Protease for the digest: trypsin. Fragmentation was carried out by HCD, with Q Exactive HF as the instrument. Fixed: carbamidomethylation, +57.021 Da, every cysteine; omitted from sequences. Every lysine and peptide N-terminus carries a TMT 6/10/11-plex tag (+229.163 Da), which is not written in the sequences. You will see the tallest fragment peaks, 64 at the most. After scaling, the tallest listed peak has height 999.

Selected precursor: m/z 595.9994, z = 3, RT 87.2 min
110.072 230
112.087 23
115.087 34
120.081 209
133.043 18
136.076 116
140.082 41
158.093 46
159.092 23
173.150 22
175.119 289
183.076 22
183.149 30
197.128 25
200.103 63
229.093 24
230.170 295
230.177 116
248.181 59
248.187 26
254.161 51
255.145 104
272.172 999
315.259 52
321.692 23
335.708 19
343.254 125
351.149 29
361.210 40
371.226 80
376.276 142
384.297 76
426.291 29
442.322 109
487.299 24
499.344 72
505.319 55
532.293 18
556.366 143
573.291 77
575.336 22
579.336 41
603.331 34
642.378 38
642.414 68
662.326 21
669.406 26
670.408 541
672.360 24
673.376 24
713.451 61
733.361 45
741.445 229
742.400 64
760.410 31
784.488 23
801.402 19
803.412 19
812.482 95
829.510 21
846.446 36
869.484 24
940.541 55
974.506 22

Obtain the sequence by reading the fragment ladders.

The neutral mass is 1784.976 Da for the 3+ precursor at m/z 595.9994.

y ladder (C-terminus first), start = water + proton (19.018):
y1 175.119: +156.101 = R
y2 272.172: +97.053 = P
y 662.326: +390.154 = unidentified residues
y 733.361: +71.035 = A
y 846.446: +113.085 = L/I
y 974.506: +128.060 = Q
Final y -> MH+: 811.48 = unidentified residues

b series, N-terminal residue first, counted from a proton (1.007):
b1 343.254: +342.247 = L/I with the terminal +229.16
b2 442.322: +99.068 = V
b3 499.344: +57.022 = G
b4 556.366: +57.022 = G
b5 670.408: +114.042 = N
b6 741.445: +71.037 = A
b7 812.482: +71.037 = A
b8 940.541: +128.059 = Q

Reading, N- to C-terminus: LVGGNAAQLA[gap 390.154]PR (unresolved stretches are given as masses). Mass does not tell L from I, so L stands for either.

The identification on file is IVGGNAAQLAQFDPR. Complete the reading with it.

Gap 390.154 -> QFD (390.154)
Its calculated mass is 1784.974 Da, and the precursor gives 1784.976.

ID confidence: very high
Fragment annotation: 112.087: imm. R-NH3, 120.081: imm. F, 158.093: y1-NH3, 175.119: y1, 200.103: internal AQ, 229.093: internal GGN, 230.170: tag ion, 254.161: y2-H2O, 255.145: y2-NH3, 272.172: y2, 315.259: a1, 343.254: b1, 442.322: b2, 499.344: b3, 556.366: b4, 642.414: a5, 662.326: y5, 670.408: b5, 713.451: a6, 733.361: y6, 741.445: b6, 784.488: a7, 812.482: b7, 846.446: y7, 940.541: b8, 974.506: y8